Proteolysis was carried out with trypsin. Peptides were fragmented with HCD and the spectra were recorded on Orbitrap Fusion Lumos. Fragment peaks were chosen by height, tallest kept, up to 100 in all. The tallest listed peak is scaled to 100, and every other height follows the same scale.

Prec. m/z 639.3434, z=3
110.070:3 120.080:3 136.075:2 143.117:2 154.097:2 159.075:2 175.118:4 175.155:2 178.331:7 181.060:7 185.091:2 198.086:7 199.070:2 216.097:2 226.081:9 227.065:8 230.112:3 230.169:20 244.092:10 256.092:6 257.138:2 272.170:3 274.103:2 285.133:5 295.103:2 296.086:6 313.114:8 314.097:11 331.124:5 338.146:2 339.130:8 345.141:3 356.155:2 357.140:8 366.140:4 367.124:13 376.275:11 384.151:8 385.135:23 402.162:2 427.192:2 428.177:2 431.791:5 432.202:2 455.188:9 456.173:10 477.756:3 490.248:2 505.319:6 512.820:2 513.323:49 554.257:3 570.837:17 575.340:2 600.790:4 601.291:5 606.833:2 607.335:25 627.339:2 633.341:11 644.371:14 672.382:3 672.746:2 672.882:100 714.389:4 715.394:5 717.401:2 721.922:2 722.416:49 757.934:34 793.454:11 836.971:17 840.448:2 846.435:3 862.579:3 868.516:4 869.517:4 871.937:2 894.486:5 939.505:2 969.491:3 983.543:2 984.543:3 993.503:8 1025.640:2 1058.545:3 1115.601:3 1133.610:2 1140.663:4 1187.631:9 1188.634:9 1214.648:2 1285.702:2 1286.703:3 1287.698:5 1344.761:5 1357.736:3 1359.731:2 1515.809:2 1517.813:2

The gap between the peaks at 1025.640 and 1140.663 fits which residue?
Gap: 115.023 | Match: aspartate (D) | Residue mass: 115.027

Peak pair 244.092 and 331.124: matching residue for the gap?
Difference 87.032, in line with serine (S) (residue mass 87.032).

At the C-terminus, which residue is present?
That is lysine (K).

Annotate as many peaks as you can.
376.275: y(1)
505.319: y(2)
862.579: y(3)
431.791: y(3)++
1025.640: y(4)
513.323: y(4)++
1140.663: y(5)
570.837: y(5)++
644.371: y(6)++
1344.761: y(7)
672.882: y(7)++
722.416: y(8)++
757.934: y(9)++
793.454: y(10)++
836.971: y(11)++
894.486: y(12)++
244.092: b(2)
331.124: b(3)
402.162: b(4)
226.081: b(2)-H2O
227.065: b(2)-NH3
313.114: b(3)-H2O
314.097: b(3)-NH3
384.151: b(4)-H2O
385.135: b(4)-NH3
455.188: b(5)-H2O
456.173: b(5)-NH3
554.257: b(6)-H2O
216.097: a(2)
633.341: p-H2O+++
159.075: int(SA)
230.112: int(SAA)
256.092: int(DSA-H2O)
274.103: int(DSA)
345.141: int(DSAA)
120.080: immonium F
136.075: immonium Y
230.169: whole tag

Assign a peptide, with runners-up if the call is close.
QDSAAVGFDYK[TMT6plex]EK[TMT6plex] - 0.99

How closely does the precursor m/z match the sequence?
Theoretical m/z 639.3437; mass error -0.5 ppm.